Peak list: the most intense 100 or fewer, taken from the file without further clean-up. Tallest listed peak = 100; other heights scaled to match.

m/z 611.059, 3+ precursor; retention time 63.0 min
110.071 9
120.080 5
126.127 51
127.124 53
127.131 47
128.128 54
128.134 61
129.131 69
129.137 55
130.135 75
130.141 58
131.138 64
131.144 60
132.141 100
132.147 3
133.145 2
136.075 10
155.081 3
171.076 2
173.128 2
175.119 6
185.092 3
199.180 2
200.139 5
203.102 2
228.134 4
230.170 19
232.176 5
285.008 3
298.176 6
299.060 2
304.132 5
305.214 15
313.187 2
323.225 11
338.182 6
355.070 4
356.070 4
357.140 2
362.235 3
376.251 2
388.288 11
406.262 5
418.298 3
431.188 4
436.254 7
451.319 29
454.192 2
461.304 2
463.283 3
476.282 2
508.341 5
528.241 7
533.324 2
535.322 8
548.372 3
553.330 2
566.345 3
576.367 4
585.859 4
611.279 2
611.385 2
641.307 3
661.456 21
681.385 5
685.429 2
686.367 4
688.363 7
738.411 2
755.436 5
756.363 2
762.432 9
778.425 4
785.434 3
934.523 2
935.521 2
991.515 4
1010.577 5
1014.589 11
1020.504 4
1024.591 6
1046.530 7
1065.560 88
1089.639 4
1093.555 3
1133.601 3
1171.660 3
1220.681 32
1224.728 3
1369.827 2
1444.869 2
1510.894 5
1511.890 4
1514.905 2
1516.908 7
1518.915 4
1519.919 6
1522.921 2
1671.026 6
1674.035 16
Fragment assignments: y1 +K(+304.21) 451.32 | y3 +PI 661.46 | b1 +(+304.21)-T 406.26 | b2 +F 553.33 | b3 +Q 681.39 | b4 +G 738.41 | b5^2 +K(+304.21) 585.86 | b2-H2O 535.32 | imm(F) 120.08 | cleaved tag 305.21 | reporter 126.13 | reporter 127.12 | reporter 127.13 | reporter 128.13 | reporter 128.13 | reporter 129.13 | reporter 129.14 | reporter 130.14 | reporter 130.14 | reporter 131.14 | reporter 131.14 | reporter 132.14 | reporter 132.15 | reporter 133.15
Likeliest peptide: (+304.21)-TFQGK(+304.21)PIK(+304.21), very likely, 90%
Calculated monoisotopic mass: 1830.1549 Da
Explained intensity: 65%
Cleavages seen: 6 of 7
From protein: La-related protein 4B (Larp4b, Q6A0A2)
Protein positions: 300-307
Order not fixed by the main ion series: P6-I7

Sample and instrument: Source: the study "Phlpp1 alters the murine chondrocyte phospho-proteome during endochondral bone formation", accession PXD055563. Organism(s): Mus musculus. Recorded for this sample: material: chondrocytes; extract: total protein (unenriched); fraction: 09. Digest: trypsin. The experiment used Orbitrap Fusion Lumos as its mass spectrometer.